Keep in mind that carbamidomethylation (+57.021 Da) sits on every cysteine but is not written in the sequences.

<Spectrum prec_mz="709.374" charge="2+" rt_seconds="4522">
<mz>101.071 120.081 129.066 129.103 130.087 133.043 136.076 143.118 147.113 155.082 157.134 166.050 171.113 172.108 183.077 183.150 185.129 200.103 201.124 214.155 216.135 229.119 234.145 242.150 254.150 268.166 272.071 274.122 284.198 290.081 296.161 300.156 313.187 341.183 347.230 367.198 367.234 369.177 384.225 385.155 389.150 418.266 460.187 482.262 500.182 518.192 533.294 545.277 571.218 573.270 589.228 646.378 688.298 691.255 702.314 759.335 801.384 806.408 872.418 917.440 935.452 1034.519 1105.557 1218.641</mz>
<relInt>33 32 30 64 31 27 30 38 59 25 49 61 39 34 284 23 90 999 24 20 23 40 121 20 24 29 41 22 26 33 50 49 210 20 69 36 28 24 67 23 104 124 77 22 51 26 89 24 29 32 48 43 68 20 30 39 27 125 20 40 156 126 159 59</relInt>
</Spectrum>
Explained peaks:
| m/z | ion |
|---|---|
| 101.07 | Imm-Q |
| 129.10 | y1-H2O |
| 130.09 | y1-NH3 |
| 133.04 | Imm-C(cam) |
| 143.12 | int(AV-CO) |
| 147.11 | y1 |
| 157.13 | int(IA-CO) |
| 171.11 | int(AV) |
| 172.11 | a2 |
| 183.08 | b2-NH3 |
| 185.13 | int(IA) |
| 200.10 | b2 |
| 201.12 | int(LS) |
| 214.16 | int(QI-CO) |
| 216.14 | y2-H2O |
| 229.12 | int(VE) |
| 234.15 | y2 |
| 242.15 | int(QI) |
| 272.07 | int(EC-H2O) |
| 274.12 | int(CL) |
| 284.20 | int(IAV) |
| 290.08 | int(EC) |
| 296.16 | b3-NH3 |
| 300.16 | int(AVE) |
| 313.19 | b3 |
| 347.23 | y3 |
| 367.20 | b4-NH3 |
| 384.23 | b4 |
| 389.15 | int(VEC) |
| 418.27 | y4 |
| 460.19 | int(AVEC) |
| 518.19 | int(ECLD) |
| 533.29 | y5 |
| 646.38 | y6 |
| 806.41 | y7 |
| 917.44 | y8-H2O |
| 935.45 | y8 |
| 1034.52 | y9 |
| 1105.56 | y10 |
| 1218.64 | y11 |
Leading candidate: AQIAVECLDALSK [0.99]
Modifications: only the fixed ones
Formula: C60H104N16O21S
Matched intensity: 83%
Bonds covered: 11 of 12
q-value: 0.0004
Residues whose order the peaks leave open: A1-Q2

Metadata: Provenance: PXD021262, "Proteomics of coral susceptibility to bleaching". The sample: organism: Montipora capitata; material: coral tissue and skeletal matrix. Proteins were subjected to digestion with trypsin. Instrument = Q Exactive; fragmentation = HCD.